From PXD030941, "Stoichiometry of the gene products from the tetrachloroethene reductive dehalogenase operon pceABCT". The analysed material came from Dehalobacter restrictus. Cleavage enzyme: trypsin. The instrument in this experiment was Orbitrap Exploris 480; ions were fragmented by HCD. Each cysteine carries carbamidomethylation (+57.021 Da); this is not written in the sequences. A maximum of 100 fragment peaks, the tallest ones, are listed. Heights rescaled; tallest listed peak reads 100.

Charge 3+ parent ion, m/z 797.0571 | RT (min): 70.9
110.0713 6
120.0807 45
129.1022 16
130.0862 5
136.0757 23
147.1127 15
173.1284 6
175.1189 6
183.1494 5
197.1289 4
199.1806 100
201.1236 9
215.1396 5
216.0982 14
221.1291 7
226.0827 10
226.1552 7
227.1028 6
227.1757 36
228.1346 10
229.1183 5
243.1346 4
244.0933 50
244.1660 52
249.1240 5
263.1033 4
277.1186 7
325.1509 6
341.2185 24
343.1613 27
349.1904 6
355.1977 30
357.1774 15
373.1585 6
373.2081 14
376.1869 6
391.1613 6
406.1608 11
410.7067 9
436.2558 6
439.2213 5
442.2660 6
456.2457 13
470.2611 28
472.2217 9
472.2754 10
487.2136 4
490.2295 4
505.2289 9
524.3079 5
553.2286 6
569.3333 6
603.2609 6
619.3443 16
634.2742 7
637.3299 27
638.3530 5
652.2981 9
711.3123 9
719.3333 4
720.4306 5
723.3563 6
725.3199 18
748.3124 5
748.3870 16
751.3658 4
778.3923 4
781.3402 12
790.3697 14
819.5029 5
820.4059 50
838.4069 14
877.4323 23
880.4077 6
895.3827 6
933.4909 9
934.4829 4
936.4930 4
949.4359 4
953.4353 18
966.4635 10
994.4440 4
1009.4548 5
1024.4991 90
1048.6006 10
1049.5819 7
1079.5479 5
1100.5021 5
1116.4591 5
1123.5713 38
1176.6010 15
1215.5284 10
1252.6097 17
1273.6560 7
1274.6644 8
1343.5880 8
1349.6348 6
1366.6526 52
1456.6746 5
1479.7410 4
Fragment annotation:
| m/z | ion |
|---|---|
| 147.1127 | y_1 +K |
| 349.1904 | y_3 +MA |
| 723.3563 | y_7 |
| 820.4059 | y_8 +P |
| 410.7067 | y_8(2+) |
| 933.4909 | y_9 +I |
| 719.3333 | b_6 |
| 790.3697 | b_7 +A |
| 953.4353 | b_8 +Y |
| 1100.5021 | b_9 +F |
| 1215.5284 | b_10 +D |
| 1343.5880 | b_11 +Q |
| 1456.6746 | b_12 +L |
| 877.4323 | b_15(2+) +IPS |
| 129.1022 | y_1-H2O |
| 130.0862 | y_1-NH3 |
| 201.1236 | y_2-NH3 |
| 120.0807 | Imm-F |
| 136.0757 | Imm-Y |
Proposed sequence: MRAQTMAYFDQLIPSGMVMAK (confidence 99%)
Modifications: none
Molecular formula: C104H169N27O29S4
Calculated mass: 2388.1462 Da
Mass error: +1.4 ppm
Share of listed intensity explained: 21%
Species: Dehalobacter restrictus
Residues whose order the peaks leave open: M1-M6, G16-V18, M19-A20
Probably mixed in: IINEVFEEFVEPK [z=2] - b_2 227.1757, y_2 244.1660, b_3 341.2185, y_3 373.2081, b_4 470.2611, y_4 472.2754, b_5 569.3333, y_5 619.3443, y_6 748.3870, y_8 1024.4991, y_9 1123.5713, y_10 1252.6097, y_11 1366.6526, y_12 1479.7410